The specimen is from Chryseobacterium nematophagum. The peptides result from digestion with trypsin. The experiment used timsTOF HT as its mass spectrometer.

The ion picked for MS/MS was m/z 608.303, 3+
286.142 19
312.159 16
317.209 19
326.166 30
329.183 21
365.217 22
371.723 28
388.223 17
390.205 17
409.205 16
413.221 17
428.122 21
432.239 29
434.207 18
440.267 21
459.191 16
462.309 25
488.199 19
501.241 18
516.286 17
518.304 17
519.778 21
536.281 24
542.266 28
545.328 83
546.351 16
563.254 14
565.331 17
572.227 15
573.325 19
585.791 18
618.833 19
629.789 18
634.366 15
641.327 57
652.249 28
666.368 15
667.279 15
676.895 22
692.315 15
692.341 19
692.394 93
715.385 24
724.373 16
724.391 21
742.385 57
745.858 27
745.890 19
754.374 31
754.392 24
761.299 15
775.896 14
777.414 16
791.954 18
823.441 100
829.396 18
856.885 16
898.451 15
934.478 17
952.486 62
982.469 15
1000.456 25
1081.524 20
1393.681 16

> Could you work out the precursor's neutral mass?
That works out to 1821.887 Da: (m/z − 1.00728) × 3.

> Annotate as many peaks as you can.
432.239 is y4, 545.328 is y5 +L, 692.394 is y6 +F, 823.441 is y7 +M, 952.486 is y8 +E, 1081.524 is y9 +E, 754.374 is y13^2, 413.221 is b4, 542.266 is b5 +E, 641.327 is b6 +V, 742.385 is b7 +T, 1000.456 is b9 +EE, 934.478 is y8-H2O, 1393.681 is y12-NH3, 745.858 is y13-NH3^2, 724.373 is b7-H2O, 982.469 is b9-H2O

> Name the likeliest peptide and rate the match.
LAMPEVTEEMFLDGLK, 99%

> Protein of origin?
Branched-chain-amino-acid aminotransferase (D1632_09780, A0A3M7LCS0), residues 98 to 113 (other genes whose proteins hold it: 1).

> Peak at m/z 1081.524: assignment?
The signal at m/z 1081.524 is annotated y9: the last 9 residues (EEMFLDGLK), charge 1+.